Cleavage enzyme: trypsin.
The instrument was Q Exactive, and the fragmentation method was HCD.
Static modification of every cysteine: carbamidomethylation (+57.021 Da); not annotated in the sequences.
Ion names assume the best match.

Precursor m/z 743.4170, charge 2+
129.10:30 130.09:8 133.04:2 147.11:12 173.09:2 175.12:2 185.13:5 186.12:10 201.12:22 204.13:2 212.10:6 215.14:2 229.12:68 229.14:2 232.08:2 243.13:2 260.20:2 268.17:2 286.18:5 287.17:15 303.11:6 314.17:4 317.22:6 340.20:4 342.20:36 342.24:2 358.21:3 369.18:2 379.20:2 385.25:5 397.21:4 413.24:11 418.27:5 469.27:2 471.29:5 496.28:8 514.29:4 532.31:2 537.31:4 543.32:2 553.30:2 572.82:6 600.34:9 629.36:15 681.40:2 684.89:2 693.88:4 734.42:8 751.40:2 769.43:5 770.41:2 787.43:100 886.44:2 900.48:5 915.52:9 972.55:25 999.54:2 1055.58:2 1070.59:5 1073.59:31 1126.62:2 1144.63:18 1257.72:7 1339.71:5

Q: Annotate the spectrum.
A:
  147.11 y1+ +K
  260.20 y2+ +L
  317.22 y3+ +G
  418.27 y4+ +T
  532.31 y5+ +N
  787.43 y8+ +PGT
  915.52 y9+ +K
  972.55 y10+ +G
  1073.59 y11+ +T
  537.31 y11++
  1144.63 y12+ +A
  572.82 y12++
  1257.72 y13+ +L
  629.36 y13++
  693.88 y14++ +E
  229.12 b2+ +VE
  342.20 b3+ +L
  413.24 b4+ +A
  514.29 b5+ +T
  1339.71 b14+
  129.10 y1-H2O+
  130.09 y1-NH3+
  769.43 y8-H2O+
  770.41 y8-NH3+
  1055.58 y11-H2O+
  1126.62 y12-H2O+
  684.89 y14-H2O++
  496.28 b5-H2O+
  553.30 b6-H2O+
  201.12 a2+
  385.25 a4+
  734.42 p-H2O++
  173.09 internal AT
  185.13 internal LA
  186.12 internal GK
  215.14 internal EL-CO
  243.13 internal EL
  268.17 internal LAT-H2O
  286.18 internal LAT
  287.17 internal TGK
  314.17 internal ELA
  340.20 internal GKPG
  358.21 internal ATGK

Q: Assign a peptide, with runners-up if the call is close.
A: VELATGKPGTNTGLK - 99%

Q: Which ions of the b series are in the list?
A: b2, b3, b4, b5 and b14.

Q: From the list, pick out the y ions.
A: y1, y2, y3, y4, y5, y8, y9, y10, y11, y12, y13 and y14.

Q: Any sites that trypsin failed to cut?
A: None.

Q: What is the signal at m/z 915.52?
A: m/z 915.52 = y9+; the last 9 residues (KPGTNTGLK), charge 1+.